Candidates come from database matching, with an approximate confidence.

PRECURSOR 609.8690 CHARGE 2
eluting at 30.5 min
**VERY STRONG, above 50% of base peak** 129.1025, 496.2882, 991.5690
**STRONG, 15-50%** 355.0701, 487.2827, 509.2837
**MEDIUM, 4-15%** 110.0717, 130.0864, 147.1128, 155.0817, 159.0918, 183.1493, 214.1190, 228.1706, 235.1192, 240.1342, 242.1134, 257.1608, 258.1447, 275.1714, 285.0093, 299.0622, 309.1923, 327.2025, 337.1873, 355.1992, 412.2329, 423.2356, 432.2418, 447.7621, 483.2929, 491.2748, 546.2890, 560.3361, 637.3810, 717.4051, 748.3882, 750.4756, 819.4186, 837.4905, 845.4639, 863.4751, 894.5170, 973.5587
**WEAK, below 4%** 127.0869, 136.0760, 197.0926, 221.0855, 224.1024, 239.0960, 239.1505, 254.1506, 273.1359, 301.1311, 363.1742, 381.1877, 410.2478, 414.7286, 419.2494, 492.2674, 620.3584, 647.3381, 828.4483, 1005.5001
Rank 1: VKPGSIKPHQK - 99%
Modifications: none | Elemental formula: C55H95N17O14 | Monoisotopic mass: 1217.7244 Da | Matched intensity: 70% | Cleavages seen: 9 of 10 | Precursor neutral mass: 1217.723 Da | Order taken from the database: S5-I6
Ion assignments:
147.1128: y1
275.1714: y2
412.2329: y3
509.2837: y4
637.3810: y5
837.4905: y7
419.2494: y7++
894.5170: y8
447.7621: y8++
991.5690: y9
496.2882: y9++
560.3361: y10++
228.1706: b2
129.1025: y1-H2O
130.0864: y1-NH3
257.1608: y2-H2O
258.1447: y2-NH3
491.2748: y4-H2O
620.3584: y5-NH3
410.2478: y7-H2O++
973.5587: y9-H2O
487.2827: y9-H2O++
127.0869: internal PG-CO
155.0817: internal PG
224.1024: internal PGS-H2O
235.1192: internal PH
242.1134: internal PGS
355.1992: internal PGSI
483.2929: internal PGSIK
110.0717: imm H

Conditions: The sample was sourced from Homo sapiens. Fragmentation was carried out by HCD.